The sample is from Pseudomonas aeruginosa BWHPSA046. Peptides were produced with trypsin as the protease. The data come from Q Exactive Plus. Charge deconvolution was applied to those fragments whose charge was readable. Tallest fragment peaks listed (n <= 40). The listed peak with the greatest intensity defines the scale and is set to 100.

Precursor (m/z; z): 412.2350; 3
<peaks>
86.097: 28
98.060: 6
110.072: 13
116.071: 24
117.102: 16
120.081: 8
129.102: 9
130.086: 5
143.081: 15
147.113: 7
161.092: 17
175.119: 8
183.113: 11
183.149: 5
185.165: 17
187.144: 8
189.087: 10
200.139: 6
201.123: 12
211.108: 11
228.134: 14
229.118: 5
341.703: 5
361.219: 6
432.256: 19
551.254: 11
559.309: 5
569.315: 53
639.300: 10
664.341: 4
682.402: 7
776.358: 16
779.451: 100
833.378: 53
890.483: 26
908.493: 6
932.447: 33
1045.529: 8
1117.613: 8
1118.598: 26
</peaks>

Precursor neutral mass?
Multiplying (m/z − 1.00728) by 3 gives a neutral mass of 1233.683 Da.

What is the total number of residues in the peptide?
Length: 11 residues.

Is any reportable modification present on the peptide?
The answer is no.

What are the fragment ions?
  175.119 y1
  361.219 y3
  432.256 y4
  569.315 y5
  682.402 y6
  341.703 y6^2+
  779.451 y7
  908.493 y8
  228.134 b2
  890.483 y8-H2O
  1117.613 y10-H2O
  1118.598 y10-NH3
  559.309 y10-H2O^2+
  211.108 b2-NH3
  200.139 a2
  201.123 internal VE-CO
  229.118 internal VE
  86.097 Imm-L/I
  110.072 Imm-H

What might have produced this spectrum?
{"VQVEPLHASVR": "confident, 99%"}